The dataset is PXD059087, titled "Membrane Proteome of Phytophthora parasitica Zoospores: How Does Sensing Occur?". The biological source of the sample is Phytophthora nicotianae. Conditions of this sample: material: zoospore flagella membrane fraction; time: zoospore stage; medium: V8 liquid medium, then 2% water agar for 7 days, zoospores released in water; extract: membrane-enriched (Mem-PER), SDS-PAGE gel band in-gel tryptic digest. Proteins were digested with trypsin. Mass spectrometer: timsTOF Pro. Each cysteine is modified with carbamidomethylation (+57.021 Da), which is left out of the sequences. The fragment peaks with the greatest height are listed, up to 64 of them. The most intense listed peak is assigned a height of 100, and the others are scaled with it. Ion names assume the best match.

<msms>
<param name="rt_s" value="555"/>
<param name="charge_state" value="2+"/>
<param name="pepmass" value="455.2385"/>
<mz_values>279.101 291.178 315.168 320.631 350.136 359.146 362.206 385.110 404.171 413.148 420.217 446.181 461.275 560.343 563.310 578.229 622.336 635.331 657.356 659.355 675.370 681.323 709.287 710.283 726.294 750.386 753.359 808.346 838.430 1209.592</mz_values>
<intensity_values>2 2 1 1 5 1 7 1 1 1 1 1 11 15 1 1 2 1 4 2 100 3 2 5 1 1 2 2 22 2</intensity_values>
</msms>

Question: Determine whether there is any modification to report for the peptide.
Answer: No, nothing to report.

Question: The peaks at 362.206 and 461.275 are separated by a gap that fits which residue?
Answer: Gap of 99.069 observed, consistent with residue mass 99.068 for valine (V).

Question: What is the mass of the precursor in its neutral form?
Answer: The expression (m/z − 1.00728) × 2 evaluates to 908.462 Da.

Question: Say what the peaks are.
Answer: 362.206 y4; 461.275 y5; 560.343 y6; 675.370 y7; 838.430 y8; 350.136 b3; 657.356 y7-18; 279.101 int(YD); 315.168 int(VAGS)

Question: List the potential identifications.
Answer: AYDVVAGSK
Reliability: 99%